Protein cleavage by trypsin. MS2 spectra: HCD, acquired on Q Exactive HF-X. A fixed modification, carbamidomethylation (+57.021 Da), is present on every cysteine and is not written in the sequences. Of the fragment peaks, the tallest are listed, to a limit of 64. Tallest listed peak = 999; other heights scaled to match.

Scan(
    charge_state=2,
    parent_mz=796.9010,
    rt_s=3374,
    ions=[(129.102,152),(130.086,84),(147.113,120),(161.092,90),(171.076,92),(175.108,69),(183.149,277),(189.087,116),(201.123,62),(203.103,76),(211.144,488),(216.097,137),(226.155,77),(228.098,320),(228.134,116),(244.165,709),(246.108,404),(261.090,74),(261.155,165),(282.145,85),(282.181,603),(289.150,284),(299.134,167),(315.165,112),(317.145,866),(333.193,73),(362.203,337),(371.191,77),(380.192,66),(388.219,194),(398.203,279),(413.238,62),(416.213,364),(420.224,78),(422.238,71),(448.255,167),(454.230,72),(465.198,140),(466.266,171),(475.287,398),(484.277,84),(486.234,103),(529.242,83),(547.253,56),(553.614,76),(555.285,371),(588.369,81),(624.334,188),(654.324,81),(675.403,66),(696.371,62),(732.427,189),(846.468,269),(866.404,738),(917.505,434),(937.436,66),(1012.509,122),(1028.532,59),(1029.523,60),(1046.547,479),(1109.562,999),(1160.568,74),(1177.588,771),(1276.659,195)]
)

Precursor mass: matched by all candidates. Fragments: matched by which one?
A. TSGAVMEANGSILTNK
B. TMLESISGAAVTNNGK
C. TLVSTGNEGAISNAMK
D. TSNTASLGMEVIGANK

Select A (TSGAVMEANGSILTNK). Matched b and y ion counts: 17 for A, 2 for B, 1 for C and 3 for D.

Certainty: near certain
Ions assigned:
  147.113 y1
  261.155 y2
  362.203 y3
  475.287 y4
  588.369 y5
  675.403 y6
  732.427 y7
  846.468 y8
  917.505 y9
  1046.547 y10
  1177.588 y11
  1276.659 y12
  189.087 b2
  246.108 b3
  317.145 b4
  416.213 b5
  547.253 b6
  129.102 y1-H2O
  130.086 y1-NH3
  1028.532 y10-H2O
  1029.523 y10-NH3
  1160.568 y11-NH3
  171.076 b2-H2O
  228.098 b3-H2O
  299.134 b4-H2O
  398.203 b5-H2O
  529.242 b6-H2O
  161.092 a2
  289.150 a4
  388.219 a5
  201.123 internal SI
  216.097 internal TN
  228.134 internal GAV
  261.090 internal ME
  315.165 internal SGAV